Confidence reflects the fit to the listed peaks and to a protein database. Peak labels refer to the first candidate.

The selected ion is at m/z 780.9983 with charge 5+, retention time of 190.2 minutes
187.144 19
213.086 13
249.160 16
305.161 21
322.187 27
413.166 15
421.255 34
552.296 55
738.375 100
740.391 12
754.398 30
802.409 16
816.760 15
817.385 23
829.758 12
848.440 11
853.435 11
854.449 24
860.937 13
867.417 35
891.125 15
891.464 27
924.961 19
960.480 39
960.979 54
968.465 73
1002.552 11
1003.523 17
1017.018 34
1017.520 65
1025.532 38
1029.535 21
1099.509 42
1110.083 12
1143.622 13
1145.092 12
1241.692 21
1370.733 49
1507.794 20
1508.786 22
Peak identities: y5 at 738.38 | y7 at 968.47 | b18(2+) isotope at 1017.52 | y4 at 552.30 | b17(2+) isotope at 960.98 | b12 at 1370.73 | y8 at 1099.51 | b17(2+) at 960.48 | y6 at 867.42 | y3 at 421.26 | b18(2+) at 1017.02 | b13(2+) at 754.40 | y2 at 322.19 | b7 at 817.39 | b28-H2O(2+) at 1508.79 | y2-NH3 at 305.16 | b9 at 1029.54 | b11 at 1241.69 | b13 at 1507.79 | b16(2+) at 924.96 | a2 at 249.16 | PDEA internal at 413.17 | PD internal at 213.09 | b21(2+) at 1145.09
Possible identities:
1) IYGDRPDLVLVEHPDEALKGADALTIMTEWMVFR - 0.90
Calculated monoisotopic mass: 3899.9590 Da
Precursor error: -1.0 ppm
Explained intensity: 76%
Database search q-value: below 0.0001
Protein match: UDP-glucose 6-dehydrogenase (CT1177, Q8KD77)

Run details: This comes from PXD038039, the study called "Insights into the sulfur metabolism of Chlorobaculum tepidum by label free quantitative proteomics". The sample originates from Chlorobaculum tepidum TLS. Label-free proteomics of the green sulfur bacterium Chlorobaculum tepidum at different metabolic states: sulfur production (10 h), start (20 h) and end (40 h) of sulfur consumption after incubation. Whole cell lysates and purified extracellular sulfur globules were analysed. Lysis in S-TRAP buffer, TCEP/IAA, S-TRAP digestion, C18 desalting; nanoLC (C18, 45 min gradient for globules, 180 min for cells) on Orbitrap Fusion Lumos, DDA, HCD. The proteins underwent trypsin digestion. Peptide fragmentation: HCD.